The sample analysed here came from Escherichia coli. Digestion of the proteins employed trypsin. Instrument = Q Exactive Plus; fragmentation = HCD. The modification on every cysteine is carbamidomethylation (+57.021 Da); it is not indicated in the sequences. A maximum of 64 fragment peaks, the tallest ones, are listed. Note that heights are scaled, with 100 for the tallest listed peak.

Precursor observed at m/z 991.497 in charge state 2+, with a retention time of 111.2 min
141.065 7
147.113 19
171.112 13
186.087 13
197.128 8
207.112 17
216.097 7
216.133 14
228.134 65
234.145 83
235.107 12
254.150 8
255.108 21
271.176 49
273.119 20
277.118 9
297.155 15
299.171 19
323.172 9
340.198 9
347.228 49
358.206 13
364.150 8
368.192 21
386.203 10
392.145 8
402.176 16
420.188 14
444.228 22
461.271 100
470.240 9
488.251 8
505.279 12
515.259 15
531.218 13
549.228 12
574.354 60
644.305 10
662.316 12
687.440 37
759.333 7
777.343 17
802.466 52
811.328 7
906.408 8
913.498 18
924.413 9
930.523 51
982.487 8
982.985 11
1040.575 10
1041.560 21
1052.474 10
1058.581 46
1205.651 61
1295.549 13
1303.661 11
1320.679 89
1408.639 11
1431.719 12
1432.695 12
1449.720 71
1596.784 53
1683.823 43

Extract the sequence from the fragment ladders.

From precursor m/z 991.497 and charge 2+, the neutral mass comes to 1980.979 Da.

y series, read from the C-terminus, starting from water plus a proton (19.018):
y1 147.113: +128.095 = K
y2 234.145: +87.032 = S
y3 347.228: +113.083 = L/I
y4 461.271: +114.043 = N
y5 574.354: +113.083 = L/I
y6 687.440: +113.086 = L/I
y7 802.466: +115.026 = D
y8 930.523: +128.057 = Q
y9 1058.581: +128.058 = Q
y10 1205.651: +147.070 = F
y11 1320.679: +115.028 = D
y12 1449.720: +129.041 = E
y13 1596.784: +147.064 = F
y14 1683.823: +87.039 = S
Last y ion to MH+: 298.16 = unidentified residues

With a proton (1.007) as the starting point, the b ladder from the N-terminus reads:
b2 171.112: +170.105 = possibly A + V, or G + L/I (order not shown)
b3 228.134: +57.022 = G
b4 299.171: +71.037 = A
b5 386.203: +87.032 = S
b7 662.316: +276.113 = possibly E + F (order not shown)
b8 777.343: +115.027 = D
b9 924.413: +147.070 = F
b10 1052.474: +128.061 = Q
b12 1295.549: +243.075 = possibly D + Q, or E + N (order not shown)
b13 1408.639: +113.090 = L/I

Sequence with mass gaps: [gap 170.105]GASFEDFQQDLLNLSK. L is written for L/I.

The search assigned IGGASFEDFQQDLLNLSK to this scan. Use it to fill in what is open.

170.105 = IG (calculated 170.106)
The whole peptide comes to 1980.979 Da, against 1980.979 measured.

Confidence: 0.99
Annotation:
  147.113 y1
  171.112 b2
  186.087 int(GGA)
  207.112 int(SF-CO)
  216.097 int(GAS)
  216.133 y2-H2O
  228.134 b3
  234.145 y2
  235.107 int(SF)
  271.176 a4
  273.119 int(GGAS)
  277.118 int(FE)
  299.171 b4
  347.228 y3
  358.206 a5
  364.150 int(SFE)
  368.192 b5-H2O
  386.203 b5
  392.145 int(FED)
  461.271 y4
  515.259 b6-H2O
  574.354 y5
  644.305 b7-H2O
  662.316 b7
  687.440 y6
  759.333 b8-H2O
  777.343 b8
  802.466 y7
  913.498 y8-NH3
  924.413 b9
  930.523 y8
  982.487 precursor-H2O 2+
  982.985 precursor-NH3 2+
  1040.575 y9-H2O
  1041.560 y9-NH3
  1052.474 b10
  1058.581 y9
  1205.651 y10
  1295.549 b12
  1303.661 y11-NH3
  1320.679 y11
  1408.639 b13
  1431.719 y12-H2O
  1432.695 y12-NH3
  1449.720 y12
  1596.784 y13
  1683.823 y14